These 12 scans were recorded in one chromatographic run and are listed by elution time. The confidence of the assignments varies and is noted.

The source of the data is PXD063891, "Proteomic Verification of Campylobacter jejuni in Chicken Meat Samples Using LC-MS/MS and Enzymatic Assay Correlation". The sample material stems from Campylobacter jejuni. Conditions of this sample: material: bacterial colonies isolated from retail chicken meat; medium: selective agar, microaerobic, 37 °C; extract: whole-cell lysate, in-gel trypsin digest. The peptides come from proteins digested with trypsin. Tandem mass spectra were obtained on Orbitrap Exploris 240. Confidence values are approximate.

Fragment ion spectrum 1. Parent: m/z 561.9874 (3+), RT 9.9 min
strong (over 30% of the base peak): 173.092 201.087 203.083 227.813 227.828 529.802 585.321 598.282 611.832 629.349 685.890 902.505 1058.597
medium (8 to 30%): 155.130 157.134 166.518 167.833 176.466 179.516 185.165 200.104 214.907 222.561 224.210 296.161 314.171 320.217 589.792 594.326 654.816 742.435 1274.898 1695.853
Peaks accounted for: 902.505: y8; 1058.597: y10; 529.802: y10^2; 629.349: y12^2; 685.890: y13^2; 742.435: y14^2; 201.087: b2; 314.171: b3; 585.321: y11-NH3^2; 296.161: b3-H2O; 173.092: a2
Rank 1: EALIAQGVNSDRIAVK (probable)
Modified residues: none
Theoretical neutral mass: 1682.9315 Da
Order taken from the database: E1-A2, A5-Q6, G7-V8, N9-K16

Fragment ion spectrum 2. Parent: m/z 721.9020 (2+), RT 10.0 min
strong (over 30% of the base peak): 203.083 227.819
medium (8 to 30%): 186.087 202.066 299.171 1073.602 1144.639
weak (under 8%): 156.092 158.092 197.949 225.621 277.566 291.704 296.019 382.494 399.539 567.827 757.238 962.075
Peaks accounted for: 1073.602: y9; 1144.639: y10; 186.087: b2; 299.171: b3; 158.092: a2
Rank 1: NAIATQIEEGIRK (probable)
Modified residues: none
Theoretical neutral mass: 1441.7889 Da
Order taken from the database: N1-A2, T5-K13

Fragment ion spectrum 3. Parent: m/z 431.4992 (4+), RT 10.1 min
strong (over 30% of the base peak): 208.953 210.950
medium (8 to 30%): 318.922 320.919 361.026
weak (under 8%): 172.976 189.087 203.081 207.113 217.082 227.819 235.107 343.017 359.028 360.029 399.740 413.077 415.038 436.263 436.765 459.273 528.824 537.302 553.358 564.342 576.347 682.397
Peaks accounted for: 553.358: y4; 682.397: y5; 576.347: y9^2; 537.302: y13^3
Rank 1: ISEELKEVLELHRK (probable)
Modified residues: none
Theoretical neutral mass: 1721.9676 Da
Order taken from the database: S2-L5, K6-L9, L11-K14

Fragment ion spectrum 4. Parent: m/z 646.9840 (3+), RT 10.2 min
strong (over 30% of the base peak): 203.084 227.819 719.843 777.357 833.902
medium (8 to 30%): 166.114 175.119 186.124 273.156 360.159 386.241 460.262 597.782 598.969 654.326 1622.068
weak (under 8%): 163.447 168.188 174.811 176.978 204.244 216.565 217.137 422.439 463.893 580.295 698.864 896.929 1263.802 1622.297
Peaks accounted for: 175.119: y1; 166.114: y2^2; 460.262: y3; 597.782: y11^2; 654.326: y12^2; 719.843: y13^2; 777.357: y14^2; 833.902: y15^2; 598.969: y16^3; 273.156: b3; 386.241: b4; 186.124: internal GK; 203.084: internal AM; 360.159: internal IDM
Rank 1: SGKIDMIASAMSATDERR (probable)
Modified residues: none
Theoretical neutral mass: 1937.9299 Da
Order taken from the database: S1-G2, A8-D15

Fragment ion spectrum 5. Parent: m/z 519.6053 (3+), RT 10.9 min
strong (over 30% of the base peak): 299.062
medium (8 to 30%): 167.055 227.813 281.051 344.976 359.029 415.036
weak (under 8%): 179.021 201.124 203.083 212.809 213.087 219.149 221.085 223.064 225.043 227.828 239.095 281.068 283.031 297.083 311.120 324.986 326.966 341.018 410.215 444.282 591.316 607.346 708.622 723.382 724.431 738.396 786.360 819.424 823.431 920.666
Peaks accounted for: 444.282: y4; 607.346: y5; 819.424: y7; 410.215: y7^2; 591.316: b5; 738.396: b6
Rank 1: VKFSEFPDYPSIK (probable)
Modified residues: none
Theoretical neutral mass: 1555.7922 Da
Order taken from the database: V1-E5, P7-D8, P10-K13

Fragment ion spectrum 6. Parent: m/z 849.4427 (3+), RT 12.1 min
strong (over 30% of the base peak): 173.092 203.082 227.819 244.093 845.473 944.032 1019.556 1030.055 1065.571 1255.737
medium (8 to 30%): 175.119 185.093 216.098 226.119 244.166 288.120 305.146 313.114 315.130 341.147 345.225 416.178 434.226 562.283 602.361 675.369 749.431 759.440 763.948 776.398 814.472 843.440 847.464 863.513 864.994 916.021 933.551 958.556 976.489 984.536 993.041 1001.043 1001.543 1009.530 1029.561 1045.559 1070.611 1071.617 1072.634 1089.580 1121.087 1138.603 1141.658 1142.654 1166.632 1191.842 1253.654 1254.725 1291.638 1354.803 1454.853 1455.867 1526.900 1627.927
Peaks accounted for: 175.119: y1; 602.361: y6; 976.489: y9; 1089.580: y10; 1291.638: y12; 1009.530: y18^2; 341.147: b4-H2O; 434.226: b9-H2O^2; 843.440: precursor-H2O^3
Rank 1: DGVSVAKEVELKDSLENMGASLVR (probable)
Modified residues: none
Theoretical neutral mass: 2545.3058 Da
Order taken from the database: D1-A6, K7-K12, D13-S14, E16-M18, G19-V23

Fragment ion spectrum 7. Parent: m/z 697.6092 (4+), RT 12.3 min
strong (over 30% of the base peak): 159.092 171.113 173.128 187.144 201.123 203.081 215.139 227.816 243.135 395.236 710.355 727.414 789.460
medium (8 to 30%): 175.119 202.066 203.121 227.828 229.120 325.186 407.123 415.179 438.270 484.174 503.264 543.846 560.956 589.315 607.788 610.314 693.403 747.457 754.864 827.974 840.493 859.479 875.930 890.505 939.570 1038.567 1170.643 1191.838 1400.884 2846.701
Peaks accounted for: 175.119: y1; 789.460: y6; 395.236: y6^2; 890.505: y7; 243.135: b2; 415.179: b4; 875.930: b15^2; 215.139: a2
Rank 1: IEGDFNTHKFLLGYDFTPEIFKR (probable)
Modified residues: none
Theoretical neutral mass: 2786.4068 Da
Order taken from the database: I1-E2, G3-D4, F5-D15, P18-K22

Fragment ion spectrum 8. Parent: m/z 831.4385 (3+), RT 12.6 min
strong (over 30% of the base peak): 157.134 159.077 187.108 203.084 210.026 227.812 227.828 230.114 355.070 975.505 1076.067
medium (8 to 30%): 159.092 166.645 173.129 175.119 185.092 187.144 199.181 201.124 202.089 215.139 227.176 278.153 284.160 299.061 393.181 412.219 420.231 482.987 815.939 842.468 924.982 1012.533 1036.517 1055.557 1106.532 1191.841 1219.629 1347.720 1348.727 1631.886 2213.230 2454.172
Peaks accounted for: 278.153: y2; 393.181: y3; 1106.532: y9; 1219.629: y10; 1347.720: y11; 815.939: y14^2; 924.982: y16^2; 975.505: y17^2; 159.077: b2; 230.114: b3; 412.219: b5-H2O; 284.160: internal PSV; 1348.727: y11 13C
Rank 1: SAALSLTMSPSVKLETQELLDMK (probable)
Modified residues: none
Theoretical neutral mass: 2491.2914 Da
Order taken from the database: S1-A2, L4-L6, M8-S9, P10-V12, E15-L20, M22-K23

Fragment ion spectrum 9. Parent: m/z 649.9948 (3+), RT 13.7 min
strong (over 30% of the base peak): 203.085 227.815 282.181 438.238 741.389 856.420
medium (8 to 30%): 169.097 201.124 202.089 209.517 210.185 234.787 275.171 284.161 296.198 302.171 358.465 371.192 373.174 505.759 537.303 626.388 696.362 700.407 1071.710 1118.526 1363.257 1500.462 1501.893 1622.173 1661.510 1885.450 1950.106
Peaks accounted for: 275.171: y3; 438.238: y4; 537.303: y5; 741.389: y7; 856.420: y8; 1118.526: y10; 302.171: b3; 201.124: y2-NH3; 284.161: b3-H2O
Rank 1: TSLLSLSQDFDGFVYGAK (probable)
Modified residues: none
Theoretical neutral mass: 1946.9626 Da
Order taken from the database: T1-L3, L4-Q8, D9-F10, G12-F13, G16-K18

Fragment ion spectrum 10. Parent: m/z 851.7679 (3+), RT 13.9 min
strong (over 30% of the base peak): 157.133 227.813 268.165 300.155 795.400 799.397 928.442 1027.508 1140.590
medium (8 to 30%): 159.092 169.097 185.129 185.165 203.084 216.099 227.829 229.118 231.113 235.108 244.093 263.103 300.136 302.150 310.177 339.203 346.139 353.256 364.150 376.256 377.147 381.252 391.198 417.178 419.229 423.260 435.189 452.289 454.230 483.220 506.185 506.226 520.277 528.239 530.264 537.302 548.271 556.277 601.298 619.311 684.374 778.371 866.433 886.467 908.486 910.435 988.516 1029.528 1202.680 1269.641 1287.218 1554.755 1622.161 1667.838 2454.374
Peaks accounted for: 310.177: y2; 423.260: y3; 537.302: y4; 684.374: y5; 799.397: y6; 928.442: y7; 1027.508: y8; 1140.590: y9; 1269.641: y10; 1554.755: y13; 1667.838: y14; 185.129: b2; 300.155: b3; 548.271: b5; 619.311: b6; 886.467: b9; 520.277: y4-NH3; 391.198: y6-H2O^2; 910.435: y7-H2O; 530.264: b5-H2O; 601.298: b6-H2O; 157.133: a2; 169.097: internal AP; 216.099: internal NE-CO; 229.118: internal LD; 235.108: internal DF-CO; 244.093: internal NE; 263.103: internal DF; 268.165: internal PAV; 339.203: internal APAV; 346.139: internal DFT-H2O; 364.150: internal DFT; 377.147: internal DFN; 381.252: internal PAVL; 435.189: internal DFTA; 506.185: internal EDFN
Rank 1: ALDFTAPAVLGNNEIVEDFNLYK (confident)
Modified residues: none
Theoretical neutral mass: 2552.2799 Da
Order taken from the database: A1-L2, F4-T5, P7-V9, G11-N13, Y22-K23

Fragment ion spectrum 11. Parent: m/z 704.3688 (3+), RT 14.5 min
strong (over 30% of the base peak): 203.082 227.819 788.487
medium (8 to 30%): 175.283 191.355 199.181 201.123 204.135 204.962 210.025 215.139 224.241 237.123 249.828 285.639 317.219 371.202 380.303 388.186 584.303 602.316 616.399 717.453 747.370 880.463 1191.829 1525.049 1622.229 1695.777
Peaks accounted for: 204.135: y2; 317.219: y3; 616.399: y6; 717.453: y7; 788.487: y8; 388.186: b3; 602.316: b5; 584.303: b5-H2O; 747.370: b6-H2O
Rank 1: [Gln->pyro-Glu]-QLYLTYTNEDVATSVILGK (probable)
Modified residues: cyclisation to pyroglutamate on the N-terminus
Theoretical neutral mass: 2110.0834 Da
Order taken from the database: Q1-Y3, L4-T5, Y6-V11, S14-I16, G18-K19

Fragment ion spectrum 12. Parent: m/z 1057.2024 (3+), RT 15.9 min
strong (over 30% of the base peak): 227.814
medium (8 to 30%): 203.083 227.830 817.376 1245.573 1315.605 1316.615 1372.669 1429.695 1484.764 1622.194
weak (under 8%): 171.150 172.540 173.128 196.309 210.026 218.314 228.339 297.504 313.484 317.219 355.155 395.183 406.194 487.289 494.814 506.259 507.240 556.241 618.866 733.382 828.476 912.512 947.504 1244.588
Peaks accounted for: 506.259: y5; 1244.588: y11; 1315.605: y12; 828.476: b8; 1484.764: b14
Rank 1: DKATVTVIEDQGNLGSLLAGEEIFYTNGSK (possible)